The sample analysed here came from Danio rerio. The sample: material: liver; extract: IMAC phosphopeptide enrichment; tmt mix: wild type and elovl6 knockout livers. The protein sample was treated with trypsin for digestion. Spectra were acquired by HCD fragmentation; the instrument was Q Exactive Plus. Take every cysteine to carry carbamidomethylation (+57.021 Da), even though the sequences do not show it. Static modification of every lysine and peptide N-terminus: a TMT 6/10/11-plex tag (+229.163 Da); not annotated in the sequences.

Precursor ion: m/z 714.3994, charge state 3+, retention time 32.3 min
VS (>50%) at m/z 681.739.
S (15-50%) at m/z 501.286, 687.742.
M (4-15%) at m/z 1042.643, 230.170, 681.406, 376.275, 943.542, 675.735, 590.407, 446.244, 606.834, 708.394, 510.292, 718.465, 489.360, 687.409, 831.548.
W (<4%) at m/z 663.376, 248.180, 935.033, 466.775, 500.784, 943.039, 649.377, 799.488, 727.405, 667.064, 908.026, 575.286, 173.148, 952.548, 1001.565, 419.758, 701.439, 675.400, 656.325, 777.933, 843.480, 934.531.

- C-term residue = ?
  The residue is lysine (K).

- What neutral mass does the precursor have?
  It comes to 2140.176 Da, via (m/z − 1.00728) × 3.

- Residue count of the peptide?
  The peptide has 12 residues.

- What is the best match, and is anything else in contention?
  1. TDEKS(+79.97)PNLQTLK - very high

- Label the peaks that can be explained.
  - 376.28: y1
- 489.36: y2
- 590.41: y3
- 718.47: y4
- 831.55: y5
- 1042.64: y7
- 446.24: b2
- 575.29: b3
- 466.78: b4²⁺
- 701.44: y4-NH3
- 799.49: y10-H3PO4²⁺
- 1001.57: b5-H3PO4
- 501.29: b5-H3PO4²⁺
- 606.83: b7-H3PO4²⁺
- 663.38: b8-H3PO4²⁺
- 727.41: b9-H3PO4²⁺
- 777.93: b10-H3PO4²⁺
- 681.74: precursor-H3PO4³⁺
- 708.39: precursor-H2O³⁺
- 230.17: intact tag

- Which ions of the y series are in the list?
  y1, y2, y3, y4, y5 and y7.

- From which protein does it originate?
  Cyclin-L1a (ccnl1a, A4QP43), residues 331 to 342.